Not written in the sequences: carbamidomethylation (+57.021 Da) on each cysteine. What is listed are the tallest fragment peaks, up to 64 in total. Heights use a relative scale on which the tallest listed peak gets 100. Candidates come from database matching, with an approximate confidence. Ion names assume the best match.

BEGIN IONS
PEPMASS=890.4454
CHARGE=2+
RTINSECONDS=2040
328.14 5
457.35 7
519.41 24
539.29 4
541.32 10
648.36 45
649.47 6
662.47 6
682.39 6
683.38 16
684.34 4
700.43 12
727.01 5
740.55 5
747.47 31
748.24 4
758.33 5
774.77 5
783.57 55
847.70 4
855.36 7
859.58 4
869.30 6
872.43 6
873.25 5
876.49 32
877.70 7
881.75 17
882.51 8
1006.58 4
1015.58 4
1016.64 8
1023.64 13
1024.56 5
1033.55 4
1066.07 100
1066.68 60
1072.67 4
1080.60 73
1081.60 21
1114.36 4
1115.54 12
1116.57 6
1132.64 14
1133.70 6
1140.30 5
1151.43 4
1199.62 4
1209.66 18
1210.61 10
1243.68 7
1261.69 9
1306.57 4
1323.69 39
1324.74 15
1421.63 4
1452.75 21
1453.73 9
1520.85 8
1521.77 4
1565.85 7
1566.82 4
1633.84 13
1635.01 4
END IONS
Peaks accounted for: 1080.60 [y9], 783.57 [y13++], 648.36 [y5], 1323.69 [y11], 876.49 [y7], 747.47 [y6], 519.41 [y4], 1081.60 [y9 isotope], 1452.75 [y12], 1209.66 [y10], 881.75 [parent-H2O++], 683.38 [b6-NH3], 1324.74 [y11 isotope], 1132.64 [b10], 1633.84 [b14], 1023.64 [y8], 700.43 [b6], 1115.54 [b10-NH3], 1210.61 [y10 isotope], 1453.73 [y12 isotope], 1261.69 [b11], 1016.64 [b9-NH3], 1520.85 [b13], 1243.68 [b11-H2O], 1565.85 [y13], 457.35 [b4], 1116.57 [b10-NH3 isotope], 1133.70 [b10 isotope], 682.39 [b6-H2O], 649.47 [y5 isotope], 662.47 [y11++], 1024.56 [y8 isotope], 727.01 [y12++], 740.55 [b7-NH3], 684.34 [b6-NH3 isotope], 1033.55 [b9], 1421.63 [b12], 1006.58 [y8-NH3], 1635.01 [b14 isotope], 1566.82 [y13 isotope], 1306.57 [y11-NH3], 859.58 [y7-NH3], 1521.77 [b13 isotope], 1015.58 [b9-H2O]
Match: TLLENEGFEVECVLK (99%)
Chemical formula: C78H126N18O27S
Theoretical neutral mass: 1778.8761 Da
Mass error: +0.1 ppm
Bond coverage: 13 of 14
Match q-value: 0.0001

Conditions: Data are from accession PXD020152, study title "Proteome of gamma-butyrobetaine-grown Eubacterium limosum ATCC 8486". The material is from Eubacterium limosum. Proteome of Eubacterium limosum grown on gamma-butyrobetaine to identify enzymes for its demethylation. Four biological replicate cultures were analyzed; comparison to lactate-grown cells comes from earlier datasets. Recorded for this sample: strain: ATCC 8486; genome: CP019962.1; material: cells; treatment: gamma-butyrobetaine as growth substrate; dose: 50 mM; medium: defined anaerobic low salt medium. Proteins were cut into peptides with trypsin. The instrument was Orbitrap Fusion. The fragment scans are low resolution (about ±0.5 m/z).